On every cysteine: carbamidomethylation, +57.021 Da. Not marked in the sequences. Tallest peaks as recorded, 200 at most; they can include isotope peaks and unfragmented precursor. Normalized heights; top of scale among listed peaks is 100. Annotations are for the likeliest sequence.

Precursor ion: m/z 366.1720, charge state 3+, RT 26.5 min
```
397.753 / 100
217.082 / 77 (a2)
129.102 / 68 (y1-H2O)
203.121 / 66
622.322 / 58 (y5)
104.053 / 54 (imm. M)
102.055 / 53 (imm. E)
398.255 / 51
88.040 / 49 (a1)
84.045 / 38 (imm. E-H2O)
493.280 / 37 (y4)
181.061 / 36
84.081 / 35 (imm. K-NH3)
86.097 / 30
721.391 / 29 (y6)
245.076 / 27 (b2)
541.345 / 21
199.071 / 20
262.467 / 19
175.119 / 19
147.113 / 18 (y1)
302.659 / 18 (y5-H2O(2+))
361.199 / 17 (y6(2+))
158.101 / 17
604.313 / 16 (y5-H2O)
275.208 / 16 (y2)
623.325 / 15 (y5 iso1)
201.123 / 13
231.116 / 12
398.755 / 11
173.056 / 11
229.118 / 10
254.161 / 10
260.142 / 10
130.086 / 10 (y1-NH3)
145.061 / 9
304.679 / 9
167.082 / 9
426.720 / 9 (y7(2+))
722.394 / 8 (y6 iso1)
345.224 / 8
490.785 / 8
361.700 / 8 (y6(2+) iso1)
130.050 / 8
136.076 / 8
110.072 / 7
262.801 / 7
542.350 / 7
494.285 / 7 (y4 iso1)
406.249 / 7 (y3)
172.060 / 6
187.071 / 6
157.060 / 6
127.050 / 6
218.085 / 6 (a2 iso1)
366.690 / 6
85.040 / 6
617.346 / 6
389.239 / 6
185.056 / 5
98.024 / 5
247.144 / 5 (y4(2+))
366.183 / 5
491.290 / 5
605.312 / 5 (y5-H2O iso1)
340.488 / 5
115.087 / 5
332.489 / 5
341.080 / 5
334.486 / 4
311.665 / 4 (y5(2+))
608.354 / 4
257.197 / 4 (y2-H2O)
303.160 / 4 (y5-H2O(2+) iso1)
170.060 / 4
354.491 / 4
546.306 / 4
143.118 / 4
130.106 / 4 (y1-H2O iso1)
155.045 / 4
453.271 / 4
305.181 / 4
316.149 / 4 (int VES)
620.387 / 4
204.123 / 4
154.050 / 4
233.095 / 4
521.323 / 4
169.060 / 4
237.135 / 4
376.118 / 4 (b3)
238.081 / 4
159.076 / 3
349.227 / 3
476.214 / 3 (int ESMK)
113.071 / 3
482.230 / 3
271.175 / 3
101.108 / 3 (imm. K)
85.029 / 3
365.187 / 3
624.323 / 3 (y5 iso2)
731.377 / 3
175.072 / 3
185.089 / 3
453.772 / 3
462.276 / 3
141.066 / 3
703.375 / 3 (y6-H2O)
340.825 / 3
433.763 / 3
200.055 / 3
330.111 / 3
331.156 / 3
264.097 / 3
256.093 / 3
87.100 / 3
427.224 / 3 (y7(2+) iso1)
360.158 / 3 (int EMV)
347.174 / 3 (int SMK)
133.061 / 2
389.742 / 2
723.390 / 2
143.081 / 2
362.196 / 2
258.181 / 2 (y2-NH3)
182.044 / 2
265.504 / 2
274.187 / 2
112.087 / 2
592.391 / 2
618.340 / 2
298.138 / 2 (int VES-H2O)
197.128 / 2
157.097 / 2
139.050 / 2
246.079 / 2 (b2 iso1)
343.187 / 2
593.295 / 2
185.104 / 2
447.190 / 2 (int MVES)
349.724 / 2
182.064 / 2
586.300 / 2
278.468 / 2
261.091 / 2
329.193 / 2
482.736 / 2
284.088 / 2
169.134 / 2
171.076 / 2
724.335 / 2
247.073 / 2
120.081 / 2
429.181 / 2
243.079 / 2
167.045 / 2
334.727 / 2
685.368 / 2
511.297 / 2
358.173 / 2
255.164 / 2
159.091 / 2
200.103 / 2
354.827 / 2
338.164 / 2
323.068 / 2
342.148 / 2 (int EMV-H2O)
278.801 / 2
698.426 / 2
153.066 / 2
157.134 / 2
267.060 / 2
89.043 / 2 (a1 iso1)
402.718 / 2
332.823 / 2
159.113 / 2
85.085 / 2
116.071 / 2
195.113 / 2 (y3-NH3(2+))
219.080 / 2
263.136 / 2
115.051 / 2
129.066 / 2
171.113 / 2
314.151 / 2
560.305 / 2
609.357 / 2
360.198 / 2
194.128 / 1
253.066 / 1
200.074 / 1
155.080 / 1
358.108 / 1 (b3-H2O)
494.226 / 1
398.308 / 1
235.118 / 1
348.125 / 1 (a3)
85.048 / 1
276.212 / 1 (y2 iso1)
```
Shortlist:
- DEMVESMKK: 0.99
Mods: none
Theoretical neutral mass: 1095.4940 Da
Bonds covered: 7 of 8
Order not fixed by the main ion series: D1-E2

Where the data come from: Material from Homo sapiens was analysed. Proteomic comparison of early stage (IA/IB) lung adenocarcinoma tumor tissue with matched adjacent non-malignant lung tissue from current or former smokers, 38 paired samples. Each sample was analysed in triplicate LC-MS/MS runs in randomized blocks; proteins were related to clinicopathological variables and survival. How were the ions fragmented? By HCD.